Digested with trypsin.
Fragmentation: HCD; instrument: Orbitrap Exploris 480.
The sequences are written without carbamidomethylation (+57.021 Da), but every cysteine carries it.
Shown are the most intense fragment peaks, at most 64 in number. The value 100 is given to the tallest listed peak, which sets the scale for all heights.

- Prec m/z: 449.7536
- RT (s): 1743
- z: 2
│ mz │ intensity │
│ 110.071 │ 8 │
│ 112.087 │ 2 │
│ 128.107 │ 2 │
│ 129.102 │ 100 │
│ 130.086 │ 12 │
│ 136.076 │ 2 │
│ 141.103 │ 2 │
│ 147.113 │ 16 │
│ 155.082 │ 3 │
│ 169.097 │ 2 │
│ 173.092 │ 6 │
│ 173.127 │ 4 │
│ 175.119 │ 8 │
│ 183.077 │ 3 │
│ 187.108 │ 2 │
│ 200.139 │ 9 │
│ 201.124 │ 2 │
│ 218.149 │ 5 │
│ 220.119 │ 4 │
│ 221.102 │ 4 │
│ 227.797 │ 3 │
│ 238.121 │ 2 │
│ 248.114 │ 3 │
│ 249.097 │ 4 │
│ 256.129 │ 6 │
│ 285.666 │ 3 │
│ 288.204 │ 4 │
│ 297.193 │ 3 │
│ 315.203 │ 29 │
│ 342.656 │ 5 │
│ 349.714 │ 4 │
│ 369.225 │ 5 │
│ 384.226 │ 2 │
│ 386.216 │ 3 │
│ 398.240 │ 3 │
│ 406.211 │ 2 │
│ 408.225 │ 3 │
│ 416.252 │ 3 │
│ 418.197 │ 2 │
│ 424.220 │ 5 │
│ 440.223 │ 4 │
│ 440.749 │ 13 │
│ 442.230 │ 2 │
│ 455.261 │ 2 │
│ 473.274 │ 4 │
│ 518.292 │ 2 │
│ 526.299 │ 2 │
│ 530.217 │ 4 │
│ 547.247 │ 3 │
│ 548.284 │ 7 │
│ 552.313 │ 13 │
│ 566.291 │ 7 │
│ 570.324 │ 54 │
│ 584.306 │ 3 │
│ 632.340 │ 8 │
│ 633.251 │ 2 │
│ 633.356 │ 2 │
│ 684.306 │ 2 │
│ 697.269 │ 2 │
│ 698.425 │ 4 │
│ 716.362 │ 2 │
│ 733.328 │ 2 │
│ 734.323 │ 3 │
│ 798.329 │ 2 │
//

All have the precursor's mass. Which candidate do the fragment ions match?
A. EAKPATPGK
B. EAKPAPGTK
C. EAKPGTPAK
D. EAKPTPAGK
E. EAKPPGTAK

Answer: C, EAKPGTPAK.

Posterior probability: 99%
Peaks accounted for: y1-H2O = 129.102 | y1-NH3 = 130.086 | int PA-CO = 141.103 | y1 = 147.113 | int PG = 155.082 | int PA = 169.097 | a2 = 173.092 | b2-H2O = 183.077 | y2-H2O = 200.139 | y2-NH3 = 201.124 | y2 = 218.149 | int PGT-H2O = 238.121 | int PGT = 256.129 | y6++ = 285.666 | y3-H2O = 297.193 | y3 = 315.203 | y7++ = 349.714 | int KPGT = 384.226 | y4-H2O = 398.240 | b4-H2O = 408.225 | y4 = 416.252 | int PGTPA = 424.220 | p-H2O++ = 440.749 | y5-H2O = 455.261 | y5 = 473.274 | y6-H2O = 552.313 | b6-H2O = 566.291 | y6 = 570.324 | b6 = 584.306 | y7 = 698.425